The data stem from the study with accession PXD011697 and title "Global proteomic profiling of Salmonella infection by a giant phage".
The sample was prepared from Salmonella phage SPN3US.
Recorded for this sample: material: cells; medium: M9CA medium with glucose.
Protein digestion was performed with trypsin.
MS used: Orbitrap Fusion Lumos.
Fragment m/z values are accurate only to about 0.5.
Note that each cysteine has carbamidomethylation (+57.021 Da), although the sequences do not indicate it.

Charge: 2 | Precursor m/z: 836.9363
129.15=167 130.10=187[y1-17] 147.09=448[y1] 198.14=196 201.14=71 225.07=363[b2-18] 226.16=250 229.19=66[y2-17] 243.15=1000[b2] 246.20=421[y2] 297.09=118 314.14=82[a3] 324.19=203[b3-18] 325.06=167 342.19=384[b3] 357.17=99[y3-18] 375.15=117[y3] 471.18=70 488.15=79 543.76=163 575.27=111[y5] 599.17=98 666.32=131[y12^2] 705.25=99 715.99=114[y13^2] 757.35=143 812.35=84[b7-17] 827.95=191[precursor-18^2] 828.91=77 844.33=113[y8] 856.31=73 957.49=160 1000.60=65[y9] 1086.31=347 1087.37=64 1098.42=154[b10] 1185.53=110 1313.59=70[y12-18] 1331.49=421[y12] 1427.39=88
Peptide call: QNVPSFRPGDTVEVK (prob. 99%)
Monoisotopic mass: 1671.8580 Da; Precursor mass error: +0.0 ppm; Share of listed intensity explained: 66%; Backbone bonds with an ion: 8 of 14; Observed mass: 1671.858 Da